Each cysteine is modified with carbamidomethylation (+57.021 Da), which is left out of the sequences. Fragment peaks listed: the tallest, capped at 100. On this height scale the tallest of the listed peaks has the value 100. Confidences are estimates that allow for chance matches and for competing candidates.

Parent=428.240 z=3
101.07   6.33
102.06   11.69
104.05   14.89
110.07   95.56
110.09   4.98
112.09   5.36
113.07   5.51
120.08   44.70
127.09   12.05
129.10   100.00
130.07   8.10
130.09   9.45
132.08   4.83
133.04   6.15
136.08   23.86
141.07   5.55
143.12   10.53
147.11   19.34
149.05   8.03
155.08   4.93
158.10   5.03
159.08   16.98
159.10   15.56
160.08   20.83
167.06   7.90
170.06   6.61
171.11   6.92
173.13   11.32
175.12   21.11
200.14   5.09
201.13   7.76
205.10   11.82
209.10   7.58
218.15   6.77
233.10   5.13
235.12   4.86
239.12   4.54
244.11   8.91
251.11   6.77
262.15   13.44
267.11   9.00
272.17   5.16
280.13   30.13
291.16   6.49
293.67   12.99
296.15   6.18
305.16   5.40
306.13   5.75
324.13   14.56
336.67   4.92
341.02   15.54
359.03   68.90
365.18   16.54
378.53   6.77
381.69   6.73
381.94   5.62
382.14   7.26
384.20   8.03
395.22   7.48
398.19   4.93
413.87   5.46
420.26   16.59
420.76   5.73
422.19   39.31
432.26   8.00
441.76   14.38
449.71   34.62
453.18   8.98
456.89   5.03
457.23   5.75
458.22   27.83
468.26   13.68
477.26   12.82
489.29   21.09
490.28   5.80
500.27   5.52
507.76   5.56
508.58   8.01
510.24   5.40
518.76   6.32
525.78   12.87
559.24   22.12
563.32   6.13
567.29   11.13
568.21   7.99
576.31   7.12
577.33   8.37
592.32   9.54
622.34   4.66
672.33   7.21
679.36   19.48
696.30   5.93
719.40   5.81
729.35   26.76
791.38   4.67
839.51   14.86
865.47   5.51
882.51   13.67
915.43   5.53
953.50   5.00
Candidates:
1. ESIRPGGPGGLSR, probability 90%
Formula: C53H91N19O18
Calculated mass: 1281.6789 Da
Matched intensity: 12%
Backbone bonds with an ion: 7 of 12
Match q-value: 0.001
Source protein: ATP-dependent RNA helicase DHX30 (DHX30, Q7L2E3)
Protein positions: 171-183
Species: Homo sapiens
Cleavage: one end was not made by the enzyme
Order not fixed by the main ion series: S2-I3, R4-G7, G10-L11
Fragment matches: y1+ = 175.12 | y2+ = 262.15 | y4+ = 432.26 | y5+ = 489.29 | y6++ = 293.67 | y10++ = 477.26 | y12++ = 577.33 | y1-NH3+ = 158.10 | b4-H2O+ = 468.26 | b4-NH3++ = 235.12 | b6-H2O+ = 622.34 | b7-H2O+ = 679.36 | a1+ = 102.06 | Imm-R-NH3 = 112.09

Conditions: Organism: Homo sapiens. The sample: strain: HK-2; material: cells. Enzyme: trypsin. Spectra from Q Exactive, fragmentation method HCD.